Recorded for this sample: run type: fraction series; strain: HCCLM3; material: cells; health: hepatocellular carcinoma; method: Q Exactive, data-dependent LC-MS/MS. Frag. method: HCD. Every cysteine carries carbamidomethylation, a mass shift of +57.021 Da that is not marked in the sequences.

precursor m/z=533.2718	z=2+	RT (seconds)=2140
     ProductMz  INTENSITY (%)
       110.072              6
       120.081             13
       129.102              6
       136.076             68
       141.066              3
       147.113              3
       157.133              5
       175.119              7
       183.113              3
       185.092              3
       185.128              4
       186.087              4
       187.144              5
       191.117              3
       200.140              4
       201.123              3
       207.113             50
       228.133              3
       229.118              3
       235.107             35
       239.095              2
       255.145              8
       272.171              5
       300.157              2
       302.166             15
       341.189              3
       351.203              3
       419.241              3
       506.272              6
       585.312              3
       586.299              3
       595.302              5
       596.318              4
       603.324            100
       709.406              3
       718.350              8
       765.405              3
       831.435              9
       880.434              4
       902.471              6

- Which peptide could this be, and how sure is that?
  {"YALDPSFPR": "99%"}

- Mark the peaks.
  - y1, 175.119
- y2, 272.171
- y3, 419.241
- y4, 506.272
- y5, 603.324
- y5++, 302.166
- y6, 718.350
- y7, 831.435
- y8, 902.471
- b2, 235.107
- y2-NH3, 255.145
- y5-H2O, 585.312
- y5-NH3, 586.299
- a2, 207.113
- internal-AL-CO, 157.133
- internal-PS, 185.092
- internal-AL, 185.128
- internal-LD-CO, 201.123
- internal-LD, 229.118
- internal-ALD, 300.157
- immonium F, 120.081
- immonium Y, 136.076